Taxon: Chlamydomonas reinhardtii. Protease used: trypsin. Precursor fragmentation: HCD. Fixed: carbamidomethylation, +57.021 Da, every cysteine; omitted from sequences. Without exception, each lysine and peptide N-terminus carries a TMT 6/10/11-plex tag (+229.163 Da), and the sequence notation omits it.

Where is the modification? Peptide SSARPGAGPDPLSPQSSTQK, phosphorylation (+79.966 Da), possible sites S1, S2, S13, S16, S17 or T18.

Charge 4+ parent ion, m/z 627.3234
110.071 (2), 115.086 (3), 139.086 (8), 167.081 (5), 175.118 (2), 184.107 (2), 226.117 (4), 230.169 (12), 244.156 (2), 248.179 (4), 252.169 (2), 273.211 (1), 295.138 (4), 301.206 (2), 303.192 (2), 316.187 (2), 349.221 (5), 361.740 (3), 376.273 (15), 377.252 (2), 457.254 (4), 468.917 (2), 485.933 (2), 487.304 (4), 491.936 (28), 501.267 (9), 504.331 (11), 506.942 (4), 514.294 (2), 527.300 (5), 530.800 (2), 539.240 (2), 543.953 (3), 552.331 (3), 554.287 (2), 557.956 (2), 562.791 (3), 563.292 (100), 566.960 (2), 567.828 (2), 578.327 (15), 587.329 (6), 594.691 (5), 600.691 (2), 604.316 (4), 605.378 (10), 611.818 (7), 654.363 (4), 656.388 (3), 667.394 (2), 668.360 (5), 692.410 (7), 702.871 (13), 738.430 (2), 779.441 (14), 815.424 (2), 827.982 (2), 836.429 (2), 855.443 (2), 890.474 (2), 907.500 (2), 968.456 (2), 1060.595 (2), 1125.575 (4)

The ion evidence from y5 at 779.441 and y6 at 907.500 matches a modified S13 and not a modification on S16. Checked against y4 at 692.410, y5 at 779.441 and y6 at 907.500: S13 fits, no fit for S17. Ion(s) y3 at 605.378, y4 at 692.410 and y5 at 779.441: match for S13, no match for T18. The modification is placed on S13, which gives SSARPGAGPDPLS(ph)PQSSTQK.

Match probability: 99%
Matched peaks: 226.12 -> PQ internal | 230.17 -> whole tag | 244.16 -> y2-NH3++ | 303.19 -> y3++ | 316.19 -> b4++ | 376.27 -> y1 | 457.25 -> b8++ | 487.30 -> y2-NH3 | 504.33 -> y2 | 554.29 -> b10-H2O++ | 563.29 -> b10++ | 605.38 -> y3 | 611.82 -> b11++ | 668.36 -> b12++ | 692.41 -> y4 | 702.87 -> b13-H3PO4++ | 779.44 -> y5 | 815.42 -> b15-H3PO4++ | 890.47 -> y6-NH3 | 907.50 -> y6 | 1125.58 -> b10